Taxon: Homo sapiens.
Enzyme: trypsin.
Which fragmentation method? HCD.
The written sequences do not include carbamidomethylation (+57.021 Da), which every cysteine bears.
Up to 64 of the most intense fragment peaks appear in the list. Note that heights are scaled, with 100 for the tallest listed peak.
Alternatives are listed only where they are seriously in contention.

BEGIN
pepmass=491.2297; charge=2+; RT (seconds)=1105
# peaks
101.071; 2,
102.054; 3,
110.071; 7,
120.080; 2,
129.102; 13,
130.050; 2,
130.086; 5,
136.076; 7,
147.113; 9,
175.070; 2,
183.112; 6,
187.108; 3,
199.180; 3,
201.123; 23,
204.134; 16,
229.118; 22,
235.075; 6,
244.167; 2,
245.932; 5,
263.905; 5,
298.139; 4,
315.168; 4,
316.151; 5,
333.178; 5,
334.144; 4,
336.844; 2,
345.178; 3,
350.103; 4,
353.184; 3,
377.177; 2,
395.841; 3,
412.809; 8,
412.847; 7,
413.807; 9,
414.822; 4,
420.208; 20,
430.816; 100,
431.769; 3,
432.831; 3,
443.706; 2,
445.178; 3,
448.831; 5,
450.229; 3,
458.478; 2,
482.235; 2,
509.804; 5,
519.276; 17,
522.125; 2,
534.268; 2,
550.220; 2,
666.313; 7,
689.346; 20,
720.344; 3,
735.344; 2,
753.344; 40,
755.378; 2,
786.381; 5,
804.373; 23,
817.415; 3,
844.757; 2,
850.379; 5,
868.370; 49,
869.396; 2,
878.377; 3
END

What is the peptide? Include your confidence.
LDSM(ox)VSEGK (confidence 99%)

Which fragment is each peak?
  868.37 y8
  753.34 y7
  201.12 a2
  804.37 y8-CH4SO
  229.12 b2
  420.21 y4
  689.35 y7-CH4SO
  519.28 y5
  204.13 y2
  129.10 y1-H2O
  147.11 y1
  666.31 y6
  235.08 int(SM(ox))
  130.09 y1-NH3
  316.15 b3
  333.18 y3
  334.14 int(SM(ox)V)
  298.14 b3-H2O
  350.10 int(DSM(ox))
  315.17 y3-H2O
  187.11 y2-NH3
  345.18 y7-CH4SO^2
  445.18 b4-H2O
  102.05 immonium E
  377.18 y7^2

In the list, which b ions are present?
b2 and b3.